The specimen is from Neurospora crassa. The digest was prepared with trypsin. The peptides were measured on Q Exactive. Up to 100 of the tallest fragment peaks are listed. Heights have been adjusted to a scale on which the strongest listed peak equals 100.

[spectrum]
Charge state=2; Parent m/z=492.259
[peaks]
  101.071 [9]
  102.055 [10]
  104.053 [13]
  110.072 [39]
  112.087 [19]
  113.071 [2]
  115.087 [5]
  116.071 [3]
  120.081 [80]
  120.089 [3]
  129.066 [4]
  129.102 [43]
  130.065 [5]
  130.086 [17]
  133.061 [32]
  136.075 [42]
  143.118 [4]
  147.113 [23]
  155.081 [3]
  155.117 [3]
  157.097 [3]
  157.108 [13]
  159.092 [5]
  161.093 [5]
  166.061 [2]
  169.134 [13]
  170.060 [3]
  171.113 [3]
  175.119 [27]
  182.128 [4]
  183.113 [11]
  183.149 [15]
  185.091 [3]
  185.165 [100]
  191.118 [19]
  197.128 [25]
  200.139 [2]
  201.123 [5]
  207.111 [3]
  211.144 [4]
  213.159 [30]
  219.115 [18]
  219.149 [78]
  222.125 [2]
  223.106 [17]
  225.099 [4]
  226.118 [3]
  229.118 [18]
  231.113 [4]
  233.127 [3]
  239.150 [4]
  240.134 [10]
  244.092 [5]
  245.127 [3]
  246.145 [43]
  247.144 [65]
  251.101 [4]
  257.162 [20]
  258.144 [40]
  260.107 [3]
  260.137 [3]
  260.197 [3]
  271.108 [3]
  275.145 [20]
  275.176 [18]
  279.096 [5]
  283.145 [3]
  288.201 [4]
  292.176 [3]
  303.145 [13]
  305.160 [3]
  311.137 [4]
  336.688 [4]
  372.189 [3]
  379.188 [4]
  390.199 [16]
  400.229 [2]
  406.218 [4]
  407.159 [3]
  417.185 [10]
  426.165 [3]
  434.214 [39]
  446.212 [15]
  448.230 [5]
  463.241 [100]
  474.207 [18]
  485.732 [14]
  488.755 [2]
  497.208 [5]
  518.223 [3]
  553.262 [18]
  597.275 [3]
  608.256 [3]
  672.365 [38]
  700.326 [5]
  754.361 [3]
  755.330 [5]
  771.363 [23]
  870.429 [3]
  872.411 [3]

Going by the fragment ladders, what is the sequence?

Precursor m/z 492.259 at 2+ works out to 982.503 Da neutral mass.

The y series is read from the C-terminus and starts from water plus a proton (19.018):
y1 147.113: +128.095 = K
y2 275.176: +128.063 = Q
y3 390.199: +115.023 = D
y4 553.262: +163.063 = Y
y5 700.326: +147.064 = F
y6 771.363: +71.037 = A
y7 870.429: +99.066 = V
How far from the last y ion to MH+? 113.08 = L/I

The matched peptide is IVAFYDQK, calculated mass 982.512 Da. The steps do not tell L from I, so the letters chosen there are not shown by the ladders.

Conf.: 90%
Peak assignments:
147.113	y1
275.176	y2
390.199	y3
553.262	y4
700.326	y5
771.363	y6
870.429	y7
213.159	b2
129.102	y1-18
130.086	y1-17
257.162	y2-18
258.144	y2-17
372.189	y3-18
185.165	a2
426.165	internal FYD
101.071	imm(Q)
120.081	imm(F)
136.075	imm(Y)